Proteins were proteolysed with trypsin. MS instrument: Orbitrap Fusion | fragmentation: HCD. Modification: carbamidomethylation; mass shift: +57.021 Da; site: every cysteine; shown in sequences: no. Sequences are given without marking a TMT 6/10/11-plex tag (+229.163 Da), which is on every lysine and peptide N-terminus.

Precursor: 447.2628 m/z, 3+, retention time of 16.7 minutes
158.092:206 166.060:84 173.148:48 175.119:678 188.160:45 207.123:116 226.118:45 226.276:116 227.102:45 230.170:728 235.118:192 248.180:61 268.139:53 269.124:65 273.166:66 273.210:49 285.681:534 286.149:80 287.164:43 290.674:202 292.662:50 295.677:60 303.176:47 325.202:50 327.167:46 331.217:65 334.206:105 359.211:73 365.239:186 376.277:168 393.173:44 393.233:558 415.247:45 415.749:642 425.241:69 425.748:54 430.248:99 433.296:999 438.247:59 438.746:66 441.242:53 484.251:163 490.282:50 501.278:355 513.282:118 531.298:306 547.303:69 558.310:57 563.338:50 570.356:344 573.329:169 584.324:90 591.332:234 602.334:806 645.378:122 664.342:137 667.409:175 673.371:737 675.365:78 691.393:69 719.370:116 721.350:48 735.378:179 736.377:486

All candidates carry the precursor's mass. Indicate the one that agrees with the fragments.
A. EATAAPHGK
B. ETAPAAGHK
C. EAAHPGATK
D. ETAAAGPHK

Option A: EATAAPHGK.

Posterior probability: 99%
Fragment annotation: 376.277 = y1 | 433.296 = y2 | 570.356 = y3 | 285.681 = y3++ | 667.409 = y4 | 334.206 = y4++ | 359.211 = b1 | 430.248 = b2 | 531.298 = b3 | 602.334 = b4 | 673.371 = b5 | 513.282 = b3-H2O | 584.324 = b4-H2O | 331.217 = a1 | 645.378 = a5 | 230.170 = cleaved tag